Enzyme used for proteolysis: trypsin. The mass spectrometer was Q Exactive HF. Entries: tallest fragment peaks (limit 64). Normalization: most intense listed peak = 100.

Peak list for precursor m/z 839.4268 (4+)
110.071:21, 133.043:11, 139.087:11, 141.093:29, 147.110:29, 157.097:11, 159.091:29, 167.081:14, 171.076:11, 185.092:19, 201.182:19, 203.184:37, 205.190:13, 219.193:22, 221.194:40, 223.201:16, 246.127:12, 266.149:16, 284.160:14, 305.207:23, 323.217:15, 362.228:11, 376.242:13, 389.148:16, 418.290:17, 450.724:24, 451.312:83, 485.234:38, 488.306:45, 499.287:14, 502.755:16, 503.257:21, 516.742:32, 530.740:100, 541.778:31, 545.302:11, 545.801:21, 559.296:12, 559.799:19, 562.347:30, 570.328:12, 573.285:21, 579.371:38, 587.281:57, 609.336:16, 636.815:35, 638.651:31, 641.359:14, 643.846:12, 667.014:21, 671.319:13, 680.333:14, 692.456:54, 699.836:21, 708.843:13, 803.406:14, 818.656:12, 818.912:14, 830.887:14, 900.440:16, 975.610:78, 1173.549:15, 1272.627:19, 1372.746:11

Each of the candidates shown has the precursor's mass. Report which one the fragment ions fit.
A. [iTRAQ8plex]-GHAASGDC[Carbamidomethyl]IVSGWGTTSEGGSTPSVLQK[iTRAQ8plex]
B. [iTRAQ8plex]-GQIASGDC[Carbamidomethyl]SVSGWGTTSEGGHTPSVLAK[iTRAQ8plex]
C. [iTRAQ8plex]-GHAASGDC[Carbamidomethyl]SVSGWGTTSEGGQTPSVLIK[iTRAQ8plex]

A, [iTRAQ8plex]-GHAASGDC[Carbamidomethyl]IVSGWGTTSEGGSTPSVLQK[iTRAQ8plex]. The counts of b and y ions that match are 18 for A, 2 for B and 8 for C.

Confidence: 99%
Marked peaks: {"b8^2": 530.740, "y1": 451.312, "y6": 975.610, "b9^2": 587.281, "y3": 692.456, "y6^2": 488.306, "y2": 579.371, "b10^2": 636.815, "y2-17": 562.347, "imm. W": 159.091, "b7^2": 450.724, "b12-18^2": 699.836, "imm. H": 110.071, "b10": 1272.627, "internal PS": 185.092, "internal DC[Carbamidomethyl]I": 389.148, "internal PSV-18": 266.149, "b7": 900.440, "b9": 1173.549, "internal PS-18": 167.081, "b2": 499.287, "internal PSV": 284.160, "b4": 641.359, "b11^2": 680.333, "b11-18^2": 671.319, "b12^2": 708.843, "b3": 570.328, "b1": 362.228, "internal PS-28": 157.097, "imm. C(cam)": 133.043}